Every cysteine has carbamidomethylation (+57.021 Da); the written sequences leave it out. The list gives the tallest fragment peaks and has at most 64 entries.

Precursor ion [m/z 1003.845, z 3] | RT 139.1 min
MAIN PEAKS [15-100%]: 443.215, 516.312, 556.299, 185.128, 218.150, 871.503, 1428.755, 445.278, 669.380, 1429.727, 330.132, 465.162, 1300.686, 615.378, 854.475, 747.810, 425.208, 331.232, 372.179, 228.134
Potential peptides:
* LAEELIYGEDFVTTGASNDIQQVANIAK, 0.90
Chemical formula: C132H209N33O47; Calculated monoisotopic mass: 3008.4979 Da; Matched intensity: 93%; Backbone bonds with an ion: 12 of 27; From protein: Metalloprotease (ftsH, B8BVM2); Stretches of unproven order: L1-A2, Y7-T14, G15-A16, S17-I20, A27-K28
Interpreted peaks: 218.150 = y2, 331.232 = y3, 445.278 = y4, 516.312 = y5, 615.378 = y6, 871.503 = y8, 1300.686 = y12, 1428.755 = y14, 185.128 = b2, 443.215 = b4, 556.299 = b5, 669.380 = b6, 854.475 = y8-NH3, 425.208 = b4-H2O, 228.134 = QV internal, 330.132 = AEE internal, 372.179 = EEL internal, 465.162 = YGED internal

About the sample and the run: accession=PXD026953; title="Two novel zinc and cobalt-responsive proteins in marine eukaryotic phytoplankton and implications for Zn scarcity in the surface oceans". The digesting enzyme was trypsin. These spectra were measured on Q Exactive.